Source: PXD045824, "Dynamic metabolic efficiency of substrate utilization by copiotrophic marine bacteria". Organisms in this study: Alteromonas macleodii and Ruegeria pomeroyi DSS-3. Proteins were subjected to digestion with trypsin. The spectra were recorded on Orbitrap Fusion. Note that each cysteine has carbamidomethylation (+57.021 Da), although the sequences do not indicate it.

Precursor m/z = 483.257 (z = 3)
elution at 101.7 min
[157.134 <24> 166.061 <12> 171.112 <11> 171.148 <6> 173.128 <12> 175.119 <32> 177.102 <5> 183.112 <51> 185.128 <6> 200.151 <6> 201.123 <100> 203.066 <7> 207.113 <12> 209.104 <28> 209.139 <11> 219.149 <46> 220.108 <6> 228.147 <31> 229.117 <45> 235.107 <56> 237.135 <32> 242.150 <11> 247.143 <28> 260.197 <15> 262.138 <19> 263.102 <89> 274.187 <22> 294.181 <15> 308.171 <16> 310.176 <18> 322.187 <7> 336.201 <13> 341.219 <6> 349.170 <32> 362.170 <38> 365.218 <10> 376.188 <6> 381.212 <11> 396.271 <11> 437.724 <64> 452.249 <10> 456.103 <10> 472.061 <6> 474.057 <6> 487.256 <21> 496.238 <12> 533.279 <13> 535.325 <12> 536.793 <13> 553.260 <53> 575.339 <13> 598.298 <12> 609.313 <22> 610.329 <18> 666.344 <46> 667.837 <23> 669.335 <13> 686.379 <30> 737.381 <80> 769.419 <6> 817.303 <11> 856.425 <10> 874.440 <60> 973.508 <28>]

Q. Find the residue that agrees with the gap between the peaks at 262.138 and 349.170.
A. Gap 87.032: serine (S), residue mass 87.032.

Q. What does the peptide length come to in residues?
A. 13 residues long.

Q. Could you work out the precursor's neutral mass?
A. With 1.00728 as the proton mass, (m/z − 1.00728) × 3 = 1446.749 Da.

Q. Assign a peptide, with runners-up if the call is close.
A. LDFVVHAIGFSDK
Match confidence: firm, 99%
Next best: none close

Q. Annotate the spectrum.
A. 157.134 (int AI-CO) | 171.112 (int IG) | 185.128 (int AI) | 201.123 (a2) | 203.066 (int SD) | 207.113 (int FS-CO) | 209.104 (int HA) | 209.139 (int VH-CO) | 219.149 (int FV-CO) | 229.117 (b2) | 235.107 (int FS) | 237.135 (int VH) | 242.150 (int AIG) | 247.143 (int FV) | 262.138 (y2) | 263.102 (int DF) | 308.171 (int VHA) | 322.187 (int HAI) | 336.201 (int VVH) | 349.170 (y3) | 362.170 (int DFV) | 376.188 (b3) | 437.724 (y8^2+) | 487.256 (y9^2+) | 496.238 (y4) | 536.793 (y10^2+) | 553.260 (y5) | 610.329 (y11^2+) | 666.344 (y6) | 667.837 (y12^2+) | 737.381 (y7) | 856.425 (y8-H2O) | 874.440 (y8) | 973.508 (y9)

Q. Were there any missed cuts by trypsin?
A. Missed cleavages: none.